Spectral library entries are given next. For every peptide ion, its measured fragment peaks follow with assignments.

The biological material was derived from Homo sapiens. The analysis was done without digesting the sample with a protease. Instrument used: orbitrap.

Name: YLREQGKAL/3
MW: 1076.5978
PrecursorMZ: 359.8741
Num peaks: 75
84.04 6 imm(E-H2O)
84.08 17 imm(K-NH3)
86.10 24 imm(L/I)
101.07 1 imm(Q)
102.06 2 imm(E)
110.07 3
112.09 1 imm(R-NH3)
115.09 1
119.05 11
120.08 7
129.10 30
132.10 11 y1
136.08 100 imm(Y)
147.04 8
154.09 2
155.12 3
157.13 3
165.10 1
181.10 6
191.63 1
203.14 10 y2
243.16 1
249.16 8 a2
253.17 4
270.19 2 int LR
292.18 1
320.17 2
321.69 2
342.02 5
344.69 3
369.72 1
371.24 8
374.71 2
378.23 6
382.26 7
388.26 2 y4
399.24 2 int LRE
401.23 13 y7(2+)
414.21 1 int REQ
418.75 1
426.26 1
434.77 4
439.25 2
448.77 2 y8-H2O(2+)
449.26 4 y8-NH3(2+)
457.78 19 y8(2+)
467.24 2
471.23 2 int REQG
473.76 1 b8(2+)
482.77 1
483.30 2
484.27 1
488.26 2
499.30 2
527.29 4 int LREQ
556.33 2
562.30 2 b4
567.29 2
582.30 2
584.31 11
595.34 3
599.33 6
601.34 9
634.35 3
652.35 8
670.36 7
677.38 3
680.36 2
694.40 1
695.39 8
712.41 18
747.39 1 b6
765.44 22
783.45 34 y7-H2O
801.46 2 y7
Confidence: confident

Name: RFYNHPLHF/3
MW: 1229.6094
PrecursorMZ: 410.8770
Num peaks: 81
86.10 8 imm(L/I)
87.06 2 imm(N)
89.06 2
93.05 3
99.04 1
110.07 100 imm(H)
118.09 1
120.08 41 imm(F)
122.08 1
129.10 9
132.10 1
133.09 2
136.08 6 imm(Y)
138.07 2
155.07 2
157.11 2
157.13 2
166.06 2
166.09 13 y1
183.15 4 int PL-CO
205.10 1
211.14 1 int PL
212.73 3
217.11 2
223.16 2 int LH-CO
237.13 1
251.15 5 int LH
257.14 6 y4(2+)
259.16 2
261.14 1
276.18 1 a2
279.15 1
285.13 4 y2-H2O
303.15 18 y2
304.18 2 b2
311.15 3
320.21 1
325.67 1 y5(2+)
328.65 1
330.19 2
340.84 1
345.68 5
348.20 6 int HPL
350.67 2 b5-H2O(2+)
351.16 4 b5-NH3(2+)
354.23 4
361.18 3
365.67 1
366.21 2
367.75 1
368.23 1
405.20 1 parent-NH3(3+)
408.20 2 b6(2+)
412.88 1
426.21 3
430.73 1
433.26 2
439.24 3 a3
442.23 2
456.23 1 b7-NH3(2+)
460.26 2
467.24 7 b3
484.27 2
495.27 1 y4-H2O
513.28 6 y4
519.28 1
536.26 2
553.29 9 a4
564.26 4 b4-NH3
573.29 2
581.28 32 b4
584.28 1
673.32 14
690.35 6 a5
692.04 3
701.32 7 b5-NH3
718.35 29 b5
831.46 4
883.46 1
900.48 16
928.48 9 b7
Confidence: confident